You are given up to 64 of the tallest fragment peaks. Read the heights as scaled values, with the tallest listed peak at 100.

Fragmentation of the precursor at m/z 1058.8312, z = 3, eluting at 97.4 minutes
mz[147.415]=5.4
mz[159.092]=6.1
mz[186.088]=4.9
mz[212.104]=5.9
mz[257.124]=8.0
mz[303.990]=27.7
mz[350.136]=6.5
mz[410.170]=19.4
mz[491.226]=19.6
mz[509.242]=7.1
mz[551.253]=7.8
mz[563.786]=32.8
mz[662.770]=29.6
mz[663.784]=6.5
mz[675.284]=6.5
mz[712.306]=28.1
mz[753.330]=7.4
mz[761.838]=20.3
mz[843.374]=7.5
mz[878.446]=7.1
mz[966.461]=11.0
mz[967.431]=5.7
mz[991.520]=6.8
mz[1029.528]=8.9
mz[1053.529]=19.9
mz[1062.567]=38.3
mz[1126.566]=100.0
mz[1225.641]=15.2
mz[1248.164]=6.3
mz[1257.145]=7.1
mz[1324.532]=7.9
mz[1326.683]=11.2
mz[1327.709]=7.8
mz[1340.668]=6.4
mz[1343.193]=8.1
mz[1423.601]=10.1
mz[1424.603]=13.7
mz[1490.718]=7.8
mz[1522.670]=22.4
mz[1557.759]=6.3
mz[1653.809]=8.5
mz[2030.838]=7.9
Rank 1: NAAWQHEGWDEVVYYTVPLIQHM[Oxidation]ESR (0.90)
Mods: oxidation on M23; Formula: C143H204N38O43S; Mass error: +1.7 ppm; Matched intensity: 62%; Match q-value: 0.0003; Source protein: Protein NipSnap homolog 2 (nipsnap2, Q9PU58); Neutral mass: 3173.472 Da; Stretches of unproven order: N1-A2, W4-E11, P18-Q21, H22-R26
Fragment matches: 1126.566 -> y9 | 1062.567 -> y9-CH4SO | 563.786 -> y9++ | 662.770 -> b11++ | 712.306 -> b12++ | 1522.670 -> b13 | 761.838 -> b13++ | 1225.641 -> y10 | 1424.603 -> b12 13C | 1326.683 -> y11 | 1423.601 -> b12 | 257.124 -> b3 | 1324.532 -> b11 | 843.374 -> b14++ | 753.330 -> b13-NH3++ | 675.284 -> y5 | 159.092 -> imm W | 186.088 -> b2

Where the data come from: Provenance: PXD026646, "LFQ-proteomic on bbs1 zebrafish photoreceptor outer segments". The sample was sourced from Danio rerio. Proteins were proteolysed with trypsin. Instrument used: Q Exactive HF. Fragmentation used: HCD.